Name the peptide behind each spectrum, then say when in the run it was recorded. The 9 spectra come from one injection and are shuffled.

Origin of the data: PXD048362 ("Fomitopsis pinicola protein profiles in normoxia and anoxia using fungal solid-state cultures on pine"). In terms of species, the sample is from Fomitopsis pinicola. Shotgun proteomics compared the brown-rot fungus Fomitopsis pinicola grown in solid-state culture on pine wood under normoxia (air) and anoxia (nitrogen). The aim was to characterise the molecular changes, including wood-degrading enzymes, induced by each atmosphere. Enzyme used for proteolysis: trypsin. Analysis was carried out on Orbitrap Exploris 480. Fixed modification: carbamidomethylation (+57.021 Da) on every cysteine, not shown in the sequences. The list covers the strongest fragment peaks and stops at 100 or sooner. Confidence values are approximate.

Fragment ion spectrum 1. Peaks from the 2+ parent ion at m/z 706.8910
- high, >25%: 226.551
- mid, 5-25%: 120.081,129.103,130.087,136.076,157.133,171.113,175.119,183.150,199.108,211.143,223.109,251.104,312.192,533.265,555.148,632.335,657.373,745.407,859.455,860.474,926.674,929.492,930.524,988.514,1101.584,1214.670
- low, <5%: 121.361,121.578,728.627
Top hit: TPLIENLVSGVDR
Assignment confidence: 99%
Also possible: n/a
Matched peaks:
171.113,a2
175.119,y1
199.108,b2
312.192,b3
533.265,y5
632.335,y6
745.407,y7
859.455,y8
988.514,y9
1101.584,y10
1214.670,y11
RT: 76.8 min

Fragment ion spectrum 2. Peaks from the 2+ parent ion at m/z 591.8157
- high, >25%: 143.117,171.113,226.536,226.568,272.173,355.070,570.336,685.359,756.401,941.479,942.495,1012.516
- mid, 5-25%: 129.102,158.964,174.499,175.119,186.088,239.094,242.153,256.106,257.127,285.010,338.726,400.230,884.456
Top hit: VAAGQADGIQPR
Assignment confidence: 99%
Also possible: n/a
Matched peaks:
143.117,a2
171.113,b2
175.119,y1
186.088,int(GQ)
242.153,b3
257.127,int(AGQ)
272.173,y2
400.230,y3
570.336,y5
685.359,y6
756.401,y7
884.456,y8
941.479,y9
1012.516,y10
RT: 19.2 min

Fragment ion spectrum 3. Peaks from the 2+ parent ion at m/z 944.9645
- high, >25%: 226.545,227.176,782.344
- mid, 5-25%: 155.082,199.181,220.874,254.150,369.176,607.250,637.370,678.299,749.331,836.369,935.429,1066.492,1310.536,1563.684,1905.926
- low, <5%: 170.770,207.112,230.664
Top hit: ILVPGVDEMVSAASDEEK
Assignment confidence: 99%
Also possible: n/a
Matched peaks:
155.082,int(PG)
199.181,a2
227.176,b2
254.150,int(VPG)
369.176,int(PGVD)
607.250,y5
678.299,y6
749.331,y7
782.344,y15++
836.369,y8
935.429,y9
1066.492,y10
1310.536,y12
1563.684,y15
RT: 81.4 min

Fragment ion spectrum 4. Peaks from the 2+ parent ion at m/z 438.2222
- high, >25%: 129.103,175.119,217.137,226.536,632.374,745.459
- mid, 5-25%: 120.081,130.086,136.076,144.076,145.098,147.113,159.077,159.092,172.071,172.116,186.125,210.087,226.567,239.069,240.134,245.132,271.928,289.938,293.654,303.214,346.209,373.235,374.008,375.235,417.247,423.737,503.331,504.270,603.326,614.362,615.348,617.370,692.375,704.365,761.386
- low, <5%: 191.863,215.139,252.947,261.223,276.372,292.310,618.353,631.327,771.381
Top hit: NGTWAAQK
Assignment confidence: 99%
Also possible: n/a
Matched peaks:
129.103,y1-H2O
130.086,y1-NH3
144.076,a2
147.113,y1
159.092,imm(W)
172.071,b2
293.654,y5-NH3++
346.209,y3
417.247,y4
603.326,y5
RT: 14.6 min

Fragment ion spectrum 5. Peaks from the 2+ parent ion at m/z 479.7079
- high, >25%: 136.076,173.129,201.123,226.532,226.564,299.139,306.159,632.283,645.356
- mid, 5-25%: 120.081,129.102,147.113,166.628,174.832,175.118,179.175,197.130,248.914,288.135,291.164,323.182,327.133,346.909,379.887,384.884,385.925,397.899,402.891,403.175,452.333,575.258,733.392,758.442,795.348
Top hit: YYGPGDMR
Assignment confidence: 99%
Also possible: n/a
Matched peaks:
136.076,imm(Y)
175.118,y1
288.135,y5++
299.139,a2
306.159,y2
327.133,b2
403.175,y3-H2O
575.258,y5
632.283,y6
795.348,y7
RT: 27.6 min

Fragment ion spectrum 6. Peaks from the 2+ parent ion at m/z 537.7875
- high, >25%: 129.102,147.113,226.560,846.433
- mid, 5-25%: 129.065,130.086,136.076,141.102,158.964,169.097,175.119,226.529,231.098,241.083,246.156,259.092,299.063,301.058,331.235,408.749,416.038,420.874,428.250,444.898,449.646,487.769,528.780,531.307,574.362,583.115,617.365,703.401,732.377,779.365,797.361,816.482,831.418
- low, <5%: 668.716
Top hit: EELEKDAIK
Assignment confidence: 99%
Also possible: n/a
Matched peaks:
129.102,y1-H2O
130.086,y1-NH3
147.113,y1
231.098,a2
241.083,b2-H2O
259.092,b2
331.235,y3
408.749,y7++
428.250,y4-H2O
528.780,precursor-H2O++
574.362,y5
703.401,y6
797.361,b7-H2O
816.482,y7
RT: 16.9 min

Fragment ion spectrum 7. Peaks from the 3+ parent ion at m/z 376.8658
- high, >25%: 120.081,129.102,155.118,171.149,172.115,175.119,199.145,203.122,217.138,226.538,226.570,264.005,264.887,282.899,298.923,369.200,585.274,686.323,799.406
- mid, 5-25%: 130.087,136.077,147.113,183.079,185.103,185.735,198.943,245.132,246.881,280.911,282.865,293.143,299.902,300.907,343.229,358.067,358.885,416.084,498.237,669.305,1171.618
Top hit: VVMLTSEGHR
Assignment confidence: 99%
Also possible: n/a
Matched peaks:
171.149,a2
175.119,y1
185.103,y3++
199.145,b2
293.143,y5++
369.200,y3
585.274,y5
686.323,y6
799.406,y7
RT: 20.2 min

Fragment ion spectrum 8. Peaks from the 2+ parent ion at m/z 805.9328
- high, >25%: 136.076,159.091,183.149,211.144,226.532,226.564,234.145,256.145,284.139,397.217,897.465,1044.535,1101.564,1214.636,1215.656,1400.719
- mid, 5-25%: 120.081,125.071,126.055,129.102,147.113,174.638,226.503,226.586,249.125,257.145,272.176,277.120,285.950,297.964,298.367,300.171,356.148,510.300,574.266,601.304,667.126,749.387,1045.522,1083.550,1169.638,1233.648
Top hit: IPWLGFGTGTALYSK
Assignment confidence: 99%
Also possible: n/a
Matched peaks:
120.081,imm(F)
129.102,y1-H2O
136.076,imm(Y)
147.113,y1
159.091,imm(W)
183.149,a2
211.144,b2
234.145,y2
256.145,int(PW-CO)
272.176,int(WL-CO)
284.139,int(PW)
300.171,int(WL)
397.217,b3
510.300,b4
749.387,y14++
897.465,y9
1044.535,y10
1083.550,b11-H2O
1101.564,b11
1214.636,b12
1400.719,y13
RT: 89.3 min

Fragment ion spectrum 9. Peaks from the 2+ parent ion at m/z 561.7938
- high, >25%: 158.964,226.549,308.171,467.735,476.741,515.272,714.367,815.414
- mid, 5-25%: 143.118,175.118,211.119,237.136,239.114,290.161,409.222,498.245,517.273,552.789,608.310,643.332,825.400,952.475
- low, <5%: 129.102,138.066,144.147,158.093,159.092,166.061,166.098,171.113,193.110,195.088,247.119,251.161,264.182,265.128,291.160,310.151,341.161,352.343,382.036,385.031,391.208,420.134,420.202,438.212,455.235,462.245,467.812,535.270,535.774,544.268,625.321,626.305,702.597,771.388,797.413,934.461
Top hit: AVHTAQPGWR
Assignment confidence: 99%
Also possible: n/a
Matched peaks:
143.118,a2
158.093,y1-NH3
159.092,imm(W)
171.113,b2
175.118,y1
211.119,int(HT-CO)
237.136,int(VH)
239.114,int(HT)
290.161,b3-H2O
308.171,b3
310.151,int(HTA)
341.161,int(PGW)
391.208,b4-H2O
409.222,b4
438.212,int(HTAQ)
462.245,b5-H2O
467.735,y8-H2O++
476.741,y8++
498.245,y4-NH3
515.272,y4
517.273,y9-H2O++
552.789,precursor-H2O++
608.310,b6
626.305,y5-NH3
643.332,y5
714.367,y6
815.414,y7
934.461,y8-H2O
952.475,y8
RT: 16.9 min